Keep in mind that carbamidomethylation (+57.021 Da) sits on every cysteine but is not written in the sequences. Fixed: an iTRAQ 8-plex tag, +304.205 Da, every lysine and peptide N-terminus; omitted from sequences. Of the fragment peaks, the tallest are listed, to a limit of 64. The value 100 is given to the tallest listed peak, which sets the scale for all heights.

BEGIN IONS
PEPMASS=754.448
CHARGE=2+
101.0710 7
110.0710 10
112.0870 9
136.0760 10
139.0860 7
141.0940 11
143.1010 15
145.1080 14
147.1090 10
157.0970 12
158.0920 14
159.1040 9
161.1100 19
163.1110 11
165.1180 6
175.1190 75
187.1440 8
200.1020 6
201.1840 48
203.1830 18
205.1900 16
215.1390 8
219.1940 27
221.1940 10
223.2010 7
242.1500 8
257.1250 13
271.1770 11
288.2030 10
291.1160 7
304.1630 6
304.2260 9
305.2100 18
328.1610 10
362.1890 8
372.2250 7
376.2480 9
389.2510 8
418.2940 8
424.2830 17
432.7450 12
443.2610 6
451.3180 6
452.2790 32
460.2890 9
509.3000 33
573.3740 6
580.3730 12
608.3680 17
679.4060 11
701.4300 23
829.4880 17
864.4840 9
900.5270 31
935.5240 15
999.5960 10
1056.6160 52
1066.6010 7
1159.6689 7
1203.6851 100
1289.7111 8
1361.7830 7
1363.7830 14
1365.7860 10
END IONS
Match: FGVAQGAIATLR (prob. 99%)
Formula: C61[13C]7H114N19[15N]O18; Cleavages seen: 11 of 11; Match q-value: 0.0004; Protein's organism: Phaeodactylum tricornutum; Observed mass: 1506.881 Da; Order not fixed by the main ion series: none
Fragment annotation: 175.1190 [y1+], 1056.6160 [y11+], 509.3000 [b2+], 452.2790 [b1+], 900.5270 [y9+], 701.4300 [y7+], 305.2100 [intact tag], 608.3680 [b3+], 829.4880 [y8+], 424.2830 [a1+], 935.5240 [b7+], 158.0920 [y1-NH3+], 257.1250 [internal AQG], 157.0970 [internal GV], 580.3730 [a3+], 271.1770 [y2-NH3+], 679.4060 [b4+], 288.2030 [y2+], 328.1610 [internal AQGA], 999.5960 [y10+], 864.4840 [b6+], 112.0870 [Imm-R-NH3], 460.2890 [y4+], 187.1440 [internal TL-CO], 215.1390 [internal TL], 389.2510 [y3+], 242.1500 [internal GAI], 372.2250 [y3-NH3+], 101.0710 [Imm-Q], 573.3740 [y5+], 443.2610 [y4-NH3+], 200.1020 [internal AQ]

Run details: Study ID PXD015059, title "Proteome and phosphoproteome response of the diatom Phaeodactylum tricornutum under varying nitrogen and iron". Material from Phaeodactylum tricornutum was analysed. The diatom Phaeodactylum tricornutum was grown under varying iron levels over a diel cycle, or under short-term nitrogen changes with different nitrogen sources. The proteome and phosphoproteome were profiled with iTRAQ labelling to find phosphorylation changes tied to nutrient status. Recorded for this sample: material: cells. Enzymatic digestion was performed using trypsin. MS/MS acquired on LTQ Orbitrap Velos.